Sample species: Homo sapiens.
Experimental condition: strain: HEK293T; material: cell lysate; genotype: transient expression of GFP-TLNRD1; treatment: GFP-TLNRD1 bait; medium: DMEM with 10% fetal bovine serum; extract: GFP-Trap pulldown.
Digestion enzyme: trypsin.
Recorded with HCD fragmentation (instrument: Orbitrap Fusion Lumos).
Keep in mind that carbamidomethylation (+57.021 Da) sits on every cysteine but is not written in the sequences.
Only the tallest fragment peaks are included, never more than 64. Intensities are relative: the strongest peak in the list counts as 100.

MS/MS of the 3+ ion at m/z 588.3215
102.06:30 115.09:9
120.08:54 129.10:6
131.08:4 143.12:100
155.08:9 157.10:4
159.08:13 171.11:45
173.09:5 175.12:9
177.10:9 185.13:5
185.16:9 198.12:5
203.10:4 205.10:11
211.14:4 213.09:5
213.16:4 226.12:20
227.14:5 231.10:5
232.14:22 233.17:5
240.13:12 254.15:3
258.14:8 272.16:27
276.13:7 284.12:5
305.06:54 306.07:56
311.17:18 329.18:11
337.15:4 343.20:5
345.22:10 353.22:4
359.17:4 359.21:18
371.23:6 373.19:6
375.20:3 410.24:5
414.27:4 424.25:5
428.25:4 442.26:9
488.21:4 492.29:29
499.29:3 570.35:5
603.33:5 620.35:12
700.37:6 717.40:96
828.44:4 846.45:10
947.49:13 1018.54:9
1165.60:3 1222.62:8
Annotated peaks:
  175.12 y1
  232.14 y2
  345.22 y3
  492.29 y4
  620.35 y5
  717.40 y6
  359.21 y6++
  846.45 y7
  947.49 y8
  1018.54 y9
  1165.60 y10
  1222.62 y11
  171.11 b2
  258.14 b3
  329.18 b4
  442.26 b5
  603.33 y5-NH3
  700.37 y6-NH3
  828.44 y7-H2O
  240.13 b3-H2O
  311.17 b4-H2O
  424.25 b5-H2O
  143.12 a2
  414.27 a5
  129.10 int VG-CO
  131.08 int SA-CO
  155.08 int AT-H2O
  157.10 int VG
  159.08 int SA
  173.09 int AT
  177.10 int GF-CO
  185.13 int AL
  185.16 int LV-CO
  198.12 int PQ-CO
  203.10 int TE-CO
  205.10 int GF
  213.09 int TE-H2O
  213.16 int LV
  226.12 int PQ
  231.10 int TE
  254.15 int SAL-H2O
  272.16 int SAL
  276.13 int QF
  371.23 int VSAL
  373.19 int PQF
  375.20 int VGFA
  102.06 E immonium
  120.08 F immonium
Putative IDs:
- AVSALVGFATEPQFLGR (prob. 99%)
Molecular formula: C81H127N21O23
Calculated monoisotopic mass: 1761.9414 Da
Precursor error: +0.7 ppm
Bonds covered: 15 of 16
Protein: Talin rod domain-containing protein 1 (TLNRD1, Q9H1K6)
Organism: Homo sapiens
Measured neutral mass: 1761.943 Da